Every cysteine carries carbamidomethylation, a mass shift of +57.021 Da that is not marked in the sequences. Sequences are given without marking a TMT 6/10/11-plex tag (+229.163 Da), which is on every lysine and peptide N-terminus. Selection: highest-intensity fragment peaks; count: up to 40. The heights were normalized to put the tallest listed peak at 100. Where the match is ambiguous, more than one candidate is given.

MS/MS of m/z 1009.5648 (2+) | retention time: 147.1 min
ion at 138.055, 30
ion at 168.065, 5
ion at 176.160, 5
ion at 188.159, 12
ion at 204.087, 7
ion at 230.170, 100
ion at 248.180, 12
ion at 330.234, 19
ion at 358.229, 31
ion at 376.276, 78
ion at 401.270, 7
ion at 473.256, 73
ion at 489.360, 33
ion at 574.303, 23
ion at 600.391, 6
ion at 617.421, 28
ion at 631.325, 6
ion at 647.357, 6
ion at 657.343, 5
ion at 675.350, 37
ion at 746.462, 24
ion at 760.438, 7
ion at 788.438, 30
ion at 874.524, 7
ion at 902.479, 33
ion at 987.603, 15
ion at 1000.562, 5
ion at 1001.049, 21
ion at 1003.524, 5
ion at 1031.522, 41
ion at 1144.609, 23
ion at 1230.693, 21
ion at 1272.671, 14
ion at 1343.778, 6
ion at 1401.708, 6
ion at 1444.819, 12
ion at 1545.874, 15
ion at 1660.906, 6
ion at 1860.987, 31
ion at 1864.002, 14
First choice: QDTTLNELQEQLK - 0.99
Mods: only the fixed ones
Elemental formula: C81[13C]8H150N20[15N]2O30
Precursor mass error: +2.6 ppm
Bond coverage: 12 of 12
From protein: Golgin subfamily A member 4 (GOLGA4, Q13439)
Location: 1104-1116
Precursor neutral mass: 2017.115 Da
Fragment matches: cleaved tag = 230.170 | a_1 = 330.234 | b_1 = 358.229 | y_1 = 376.276 | b_2 = 473.256 | y_2 = 489.360 | b_3 = 574.303 | y_3-NH3 = 600.391 | y_3 = 617.421 | a_4 = 647.357 | b_4-H2O = 657.343 | b_4 = 675.350 | y_4 = 746.462 | a_5 = 760.438 | b_5 = 788.438 | y_5 = 874.524 | b_6 = 902.479 | y_6 = 987.603 | p-H2O^2 = 1000.562 | p-NH3^2 = 1001.049 | a_7 = 1003.524 | b_7 = 1031.522 | b_8 = 1144.609 | y_8 = 1230.693 | b_9 = 1272.671 | y_9 = 1343.778 | b_10 = 1401.708 | y_10 = 1444.819 | y_11 = 1545.874 | y_12 = 1660.906

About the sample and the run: Taxon: Homo sapiens. The sample: material: lung tissue; clinical group: never-smoker lung adenocarcinoma without EGFR or ALK alteration; extract: tryptic peptides, high-pH reversed-phase fraction, global proteome; fraction: 3. Protease used: trypsin. The peptide ions were fragmented by HCD; the mass spectrometer was Q Exactive.